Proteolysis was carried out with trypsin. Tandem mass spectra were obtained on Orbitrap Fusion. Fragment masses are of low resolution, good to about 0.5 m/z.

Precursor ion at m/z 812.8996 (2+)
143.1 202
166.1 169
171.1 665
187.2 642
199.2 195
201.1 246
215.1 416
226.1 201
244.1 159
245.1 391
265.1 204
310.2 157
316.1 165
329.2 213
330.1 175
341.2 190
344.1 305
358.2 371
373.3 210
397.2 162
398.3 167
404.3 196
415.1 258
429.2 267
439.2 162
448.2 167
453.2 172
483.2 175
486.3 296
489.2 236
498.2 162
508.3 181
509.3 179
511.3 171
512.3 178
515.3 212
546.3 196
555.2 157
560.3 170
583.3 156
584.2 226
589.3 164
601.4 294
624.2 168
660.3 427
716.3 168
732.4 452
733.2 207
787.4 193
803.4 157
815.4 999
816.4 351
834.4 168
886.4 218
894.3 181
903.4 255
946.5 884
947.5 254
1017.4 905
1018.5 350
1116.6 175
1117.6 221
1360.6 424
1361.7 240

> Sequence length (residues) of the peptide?
Residues: 14.

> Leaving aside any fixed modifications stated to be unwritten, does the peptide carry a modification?
No reportable modification.

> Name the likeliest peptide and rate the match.
DVDKPFLMAVEDVF [0.99]

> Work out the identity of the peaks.
815.4 = b7; 1017.4 = b9; 946.5 = b8; 187.2 = a2; 1360.6 = b12; 215.1 = b2; 816.4 = b7 M+1; 1018.5 = b9 M+1; 947.5 = b8 M+1; 1361.7 = b12 M+1; 265.1 = y2; 787.4 = a7; 330.1 = b3; 1116.6 = b10; 166.1 = y1; 555.2 = b5

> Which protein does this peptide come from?
Elongation factor Tu (tuf, Q118Z2), residues 216 to 229.